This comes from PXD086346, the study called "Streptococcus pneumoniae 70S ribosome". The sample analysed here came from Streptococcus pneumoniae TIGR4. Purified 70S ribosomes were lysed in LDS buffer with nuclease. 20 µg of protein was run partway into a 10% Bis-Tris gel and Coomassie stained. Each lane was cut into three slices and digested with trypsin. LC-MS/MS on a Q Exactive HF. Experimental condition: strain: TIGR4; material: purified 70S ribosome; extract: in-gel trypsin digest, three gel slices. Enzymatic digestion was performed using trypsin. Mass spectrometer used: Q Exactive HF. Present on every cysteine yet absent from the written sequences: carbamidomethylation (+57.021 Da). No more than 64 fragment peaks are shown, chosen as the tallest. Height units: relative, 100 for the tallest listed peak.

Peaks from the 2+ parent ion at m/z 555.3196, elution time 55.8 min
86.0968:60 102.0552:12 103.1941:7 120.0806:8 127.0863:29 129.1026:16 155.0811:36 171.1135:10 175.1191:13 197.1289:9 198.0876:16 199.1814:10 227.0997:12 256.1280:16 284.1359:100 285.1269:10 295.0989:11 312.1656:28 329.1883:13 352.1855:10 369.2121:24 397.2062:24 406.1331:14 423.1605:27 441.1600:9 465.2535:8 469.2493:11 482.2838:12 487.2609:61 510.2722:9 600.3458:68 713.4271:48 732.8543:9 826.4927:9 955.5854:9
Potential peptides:
* GPEILIGTPGR	0.99
Source protein: ATP-dependent RNA helicase, DEAD/DEAH box family (SP_1483, A0A0H2UQQ9); Residues: 115-125; Organism: Streptococcus pneumoniae; Precursor neutral mass: 1108.625 Da; Order taken from the database: G1-P2, E3-I4, G7-T8, P9-G10
Assigned peaks:
  86.0968 imm(L/I)
  102.0552 imm(E)
  127.0863 a2
  155.0811 b2
  171.1135 int(IG)
  175.1191 y1
  227.0997 int(PE)
  256.1280 a3
  312.1656 y3-NH3
  329.1883 y3
  369.2121 a4
  397.2062 b4
  469.2493 y5-H2O
  487.2609 y5
  600.3458 y6
  713.4271 y7